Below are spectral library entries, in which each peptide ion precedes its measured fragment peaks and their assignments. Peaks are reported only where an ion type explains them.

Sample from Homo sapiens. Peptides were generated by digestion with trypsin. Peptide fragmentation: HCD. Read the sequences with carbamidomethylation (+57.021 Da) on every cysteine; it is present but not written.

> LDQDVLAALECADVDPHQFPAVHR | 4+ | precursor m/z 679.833
201.124/0.12 a2, 215.103/0.08 int DV, 215.140/0.09 int LE-28, 229.118/0.06 b2, 232.076/0.08 int CA, 235.120/0.35 int PH, 243.134/0.11 int LE, 244.095/0.10 int DQ,
256.166/0.07 int LAA, 328.188/0.07 int DVL, 343.162/0.06 int QDV, 347.102/0.16 int CAD, 359.121/0.10 int DQD, 363.179/0.10 int PHQ, 399.226/0.06 int DVLA, 472.203/0.10 b4,
496.266/0.23 y8^2, 536.285/0.11 y9-17^2, 544.792/1.00 y9^2, 571.274/0.17 b5, 579.339/0.47 y5, 651.841/0.11 y11^2, 684.360/0.13 b6, 709.357/0.23 y12^2,
726.406/0.46 y6, 744.872/0.21 y13^2, 745.373/0.23 y13^2 13C, 755.395/0.18 b7, 809.414/0.07 b8-17, 824.888/0.30 y14^2, 826.431/0.30 b8, 837.438/0.06 y7-17,
854.468/0.70 y7, 880.406/0.12 y15-18^2, 889.410/0.17 y15^2, 991.528/0.10 y8, 1088.578/0.70 y9, 1203.602/0.12 y10
Conf.: 0.99

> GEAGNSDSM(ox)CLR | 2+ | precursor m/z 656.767
101.071/0.05 int AG-28, 102.056/0.09 E immonium, 112.087/0.08 R-17 immonium, 129.066/0.11 int AG, 159.077/0.43 a2, 172.072/0.11 int GN, 175.119/0.39 y1, 187.072/1.00 b2,
202.083/0.06 int NS, 240.097/0.07 b3-18, 243.109/0.14 int AGN, 258.109/0.19 b3, 288.203/0.11 y2, 315.130/0.06 b4, 412.148/0.10 b5-17, 433.680/0.07 y7-18^2,
448.235/0.23 y3, 490.700/0.07 y8-18^2, 519.211/0.05 y9-18^2, 531.274/0.07 y4-64, 554.732/0.06 y10-18^2, 555.227/0.10 y10-17^2, 595.271/0.13 y4, 618.304/0.28 y5-64,
682.302/0.47 y5, 733.330/0.25 y6-64, 797.329/0.39 y6, 820.364/0.39 y7-64, 866.354/0.06 y7-18, 884.362/0.52 y7, 934.407/0.16 y8-64, 991.429/0.23 y9-64,
998.405/0.16 y8, 1038.400/0.07 y9-17, 1055.426/0.24 y9, 1062.468/0.14 y10-64, 1126.462/0.11 y10
Conf.: 0.99

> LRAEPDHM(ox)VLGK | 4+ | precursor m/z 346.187
102.056/0.24 E immonium, 110.072/0.28 H immonium, 112.088/0.17 R-17 immonium, 129.103/0.87 y1-18, 130.087/0.54 y1-17, 147.113/1.00 y1, 187.108/0.11 y2-17, 204.135/0.25 y2,
253.166/0.30 b2-17, 270.193/0.22 b2, 317.219/0.10 y3, 341.229/0.09 b3, 470.273/0.09 b4
Conf.: 0.99

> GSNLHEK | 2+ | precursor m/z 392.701
60.045/0.16 S immonium, 84.045/0.11 E-18 immonium, 84.082/1.00 K-17 immonium, 86.097/0.25 L/I immonium, 87.056/0.51 N immonium, 102.055/0.10 E immonium, 110.072/0.36 H immonium, 117.066/0.54 a2,
127.050/0.09 b2-18, 129.103/0.52 y1-18, 130.087/0.29 y1-17, 145.061/0.39 b2, 147.113/0.40 y1, 241.094/0.06 b3-18, 258.146/0.27 y2-18, 259.104/0.07 b3,
276.156/0.23 y2, 312.163/0.06 y5-17^2, 320.677/0.15 y5^2, 355.184/0.07 y6-18^2, 355.678/0.17 y6-17^2, 364.191/0.29 y6^2, 380.193/0.08 int LHE, 383.696/0.11 p-18^2,
413.216/0.40 y3, 526.298/0.20 y4, 623.315/0.10 y5-17, 640.343/0.19 y5
Conf.: 0.99

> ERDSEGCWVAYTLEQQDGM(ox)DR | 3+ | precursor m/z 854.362
187.145/0.17 int TL-28, 215.139/0.18 int TL, 247.109/0.11 int YT-18, 265.119/0.09 int YT, 286.153/0.10 b2, 290.147/0.16 y2, 318.146/0.26 int AYT-18, 336.156/0.11 int AYT,
424.171/0.10 y7-18^2, 430.205/0.33 y4-64, 494.204/0.58 y4, 501.689/0.09 b8-18^2, 510.696/0.22 b8^2, 545.232/0.22 y9-18^2, 551.223/0.09 b9-18^2, 560.229/0.21 b9^2,
595.749/0.21 b10^2, 609.230/0.52 y5, 617.250/0.16 b5, 656.262/0.09 b6-18, 673.294/0.22 y6-64, 674.280/0.11 b6, 719.286/0.13 y6-18, 720.267/0.12 y6-17,
737.290/0.51 y6, 801.352/0.31 y7-64, 834.305/0.63 b7, 848.323/0.19 y7-17, 865.349/0.60 y7, 930.393/0.51 y8-64, 976.381/0.16 y8-18, 992.389/0.21 a8,
994.391/0.91 y8, 1020.387/0.79 b8, 1043.479/0.29 y9-64, 1091.461/0.33 a9, 1107.475/0.48 y9, 1119.455/0.73 b9, 1144.526/0.31 y10-64, 1162.495/0.18 a10,
1172.484/0.09 b10-18, 1190.494/1.00 b10, 1208.525/0.49 y10, 1307.592/0.23 y11-64, 1353.563/0.34 b11, 1371.586/0.27 y11, 1378.631/0.22 y12-64, 1436.596/0.18 b12-18,
1442.627/0.29 y12, 1454.610/0.14 b12
Conf.: 0.99